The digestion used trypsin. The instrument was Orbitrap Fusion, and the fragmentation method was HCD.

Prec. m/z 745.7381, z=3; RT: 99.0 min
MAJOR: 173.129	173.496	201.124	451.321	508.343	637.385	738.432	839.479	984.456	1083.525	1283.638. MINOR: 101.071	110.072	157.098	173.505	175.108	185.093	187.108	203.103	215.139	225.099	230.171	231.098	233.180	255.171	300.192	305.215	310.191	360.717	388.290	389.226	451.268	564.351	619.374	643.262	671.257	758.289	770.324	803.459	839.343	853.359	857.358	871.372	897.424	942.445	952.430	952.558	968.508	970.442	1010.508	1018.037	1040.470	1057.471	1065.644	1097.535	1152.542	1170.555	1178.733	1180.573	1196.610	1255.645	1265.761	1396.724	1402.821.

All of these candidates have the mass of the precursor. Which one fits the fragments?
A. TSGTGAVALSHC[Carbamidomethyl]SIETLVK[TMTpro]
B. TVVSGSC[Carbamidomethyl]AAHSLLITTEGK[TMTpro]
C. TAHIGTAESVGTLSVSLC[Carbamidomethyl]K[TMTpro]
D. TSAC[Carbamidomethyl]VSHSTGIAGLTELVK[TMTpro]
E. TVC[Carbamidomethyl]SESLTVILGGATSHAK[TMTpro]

TVVSGSC[Carbamidomethyl]AAHSLLITTEGK[TMTpro], labeled B. Matched b and y ions stand at 1 for A, 19 for B, 1 for C, 1 for D and 3 for E.

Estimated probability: 0.99
What each peak is: {"173.129": "a2", "508.343": "y2", "201.124": "b2", "637.385": "y3", "839.479": "y5", "1283.638": "b13", "738.432": "y4", "451.321": "y1", "970.442": "b10", "1170.555": "b12", "952.558": "y6", "203.103": "internal-TT", "1057.471": "b11", "300.192": "b3", "185.093": "internal-TT-H2O", "952.430": "b10-H2O", "1152.542": "b12-H2O", "305.215": "cleaved tag", "942.445": "a10", "619.374": "y3-H2O", "110.072": "imm H", "1265.761": "y9", "187.108": "internal-VS", "175.108": "internal-TT-CO", "231.098": "internal-TE", "1065.644": "y7", "1396.724": "b14", "968.508": "y16(2+)", "215.139": "internal-IT", "1018.037": "y17(2+)", "1178.733": "y8", "1255.645": "a13", "225.099": "internal-HS", "451.268": "internal-HSLL", "310.191": "y3-H2O(2+)", "1402.821": "y10", "360.717": "y4-H2O(2+)"}